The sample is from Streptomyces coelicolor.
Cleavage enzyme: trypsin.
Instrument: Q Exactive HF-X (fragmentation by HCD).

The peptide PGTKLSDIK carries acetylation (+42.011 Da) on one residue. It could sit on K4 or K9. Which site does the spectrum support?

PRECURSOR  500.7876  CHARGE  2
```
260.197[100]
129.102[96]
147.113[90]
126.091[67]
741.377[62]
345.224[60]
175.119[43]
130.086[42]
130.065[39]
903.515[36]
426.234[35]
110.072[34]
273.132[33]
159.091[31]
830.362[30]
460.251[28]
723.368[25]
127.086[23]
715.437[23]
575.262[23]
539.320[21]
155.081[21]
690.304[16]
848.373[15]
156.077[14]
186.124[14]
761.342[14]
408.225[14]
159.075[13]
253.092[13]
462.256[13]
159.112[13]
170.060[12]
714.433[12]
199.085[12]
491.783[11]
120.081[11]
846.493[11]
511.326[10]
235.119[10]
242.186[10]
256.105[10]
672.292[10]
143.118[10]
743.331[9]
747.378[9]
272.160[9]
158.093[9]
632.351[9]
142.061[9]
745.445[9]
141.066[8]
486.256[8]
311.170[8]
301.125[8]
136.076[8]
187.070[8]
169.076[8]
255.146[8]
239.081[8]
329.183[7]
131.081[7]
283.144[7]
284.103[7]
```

ion(s): y1 at 147.113, y2 at 260.197 and b7 at 741.377 | fits: K4 | does not fit: K9. It is on K4, making the peptide PGTK(ac)LSDIK.

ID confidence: 0.99
Assigned peaks:
126.091	imm. K(ac)-NH3
127.086	a2
129.102	y1-H2O
130.086	y1-NH3
143.118	imm. K(ac)
147.113	y1
155.081	b2
242.186	y2-H2O
260.197	y2
311.170	internal GTK(ac)-H2O
329.183	internal GTK(ac)
408.225	b4-H2O
426.234	b4
462.256	y4
486.256	internal K(ac)LSD
491.783	prec-H2O^2
511.326	a5
539.320	b5
723.368	b7-H2O
741.377	b7
745.445	y6
846.493	y7
903.515	y8